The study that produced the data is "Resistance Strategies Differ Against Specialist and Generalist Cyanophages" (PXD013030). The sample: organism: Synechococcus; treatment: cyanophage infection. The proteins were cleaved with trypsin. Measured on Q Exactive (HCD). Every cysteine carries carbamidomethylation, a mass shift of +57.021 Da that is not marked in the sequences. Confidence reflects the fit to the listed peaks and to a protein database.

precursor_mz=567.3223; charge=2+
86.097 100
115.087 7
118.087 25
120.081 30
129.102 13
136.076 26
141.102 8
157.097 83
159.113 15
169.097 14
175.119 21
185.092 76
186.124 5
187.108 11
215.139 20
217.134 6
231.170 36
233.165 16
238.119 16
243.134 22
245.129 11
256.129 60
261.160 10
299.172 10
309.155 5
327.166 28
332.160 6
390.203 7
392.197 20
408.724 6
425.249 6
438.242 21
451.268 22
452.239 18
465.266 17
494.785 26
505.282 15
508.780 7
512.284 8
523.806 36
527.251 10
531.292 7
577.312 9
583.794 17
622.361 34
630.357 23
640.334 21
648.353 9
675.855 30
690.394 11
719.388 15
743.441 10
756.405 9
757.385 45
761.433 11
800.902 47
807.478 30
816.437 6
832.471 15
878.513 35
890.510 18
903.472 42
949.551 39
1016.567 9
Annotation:
86.097 → L/I immonium
157.097 → a2
185.092 → b2
256.129 → b3
903.472 → b9
949.551 → y9
523.806 → y10^2
231.170 → y2
878.513 → y8
622.361 → y5
120.081 → F immonium
807.478 → y7
327.166 → b4
118.087 → y1
392.197 → internal PFF
452.239 → b9^2
233.165 → internal FL-CO
238.119 → b3-H2O
505.282 → internal PFFL
169.097 → internal PA
245.129 → internal PF
261.160 → internal FL
299.172 → a4
756.405 → b8
141.102 → internal PA-CO
512.284 → b6
508.780 → b10^2
217.134 → internal PF-CO
425.249 → internal PAAGK
186.124 → internal GK
309.155 → b4-H2O
Plausible peptides:
1. SPAAGKPFFLV [99%]
Calculated monoisotopic mass: 1132.6281 Da
Error: +1.7 ppm
Explained intensity: 60%
Cleavages seen: 8 of 10
Residues whose order the peaks leave open: G5-K6, P7-F8